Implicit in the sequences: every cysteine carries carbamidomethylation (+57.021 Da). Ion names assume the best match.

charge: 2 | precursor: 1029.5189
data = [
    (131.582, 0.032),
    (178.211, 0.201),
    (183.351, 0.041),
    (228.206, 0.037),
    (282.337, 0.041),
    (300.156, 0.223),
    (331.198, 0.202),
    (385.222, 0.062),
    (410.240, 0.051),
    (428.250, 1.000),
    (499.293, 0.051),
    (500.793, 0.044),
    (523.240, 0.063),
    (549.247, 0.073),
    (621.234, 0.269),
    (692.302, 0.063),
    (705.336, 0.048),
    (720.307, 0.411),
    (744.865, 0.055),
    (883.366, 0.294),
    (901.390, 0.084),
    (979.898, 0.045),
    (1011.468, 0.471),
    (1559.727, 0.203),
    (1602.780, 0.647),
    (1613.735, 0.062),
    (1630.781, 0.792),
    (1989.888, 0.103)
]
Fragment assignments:
331.20  y3
385.22  b3
410.24  y4-H2O
428.25  y4
499.29  y5
744.87  b13(2+)
1559.73  b14
1613.74  b15-NH3
1630.78  b15
Putative peptide: RLDTLEQAMNTNTAAPPSK
How sure: probable
Modified residues: none; Monoisotopic mass: 2057.0212 Da; Mass error: +1.0 ppm; Intensity explained: 44%; Bonds covered: 5 of 18; Organism: Trichoplusia ni

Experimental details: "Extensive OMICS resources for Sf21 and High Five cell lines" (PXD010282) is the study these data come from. The study covers Spodoptera frugiperda and Trichoplusia ni. Peptides were produced with trypsin as the protease. Processing: isotope clusters collapsed and converted to charge 1; other peaks left as measured.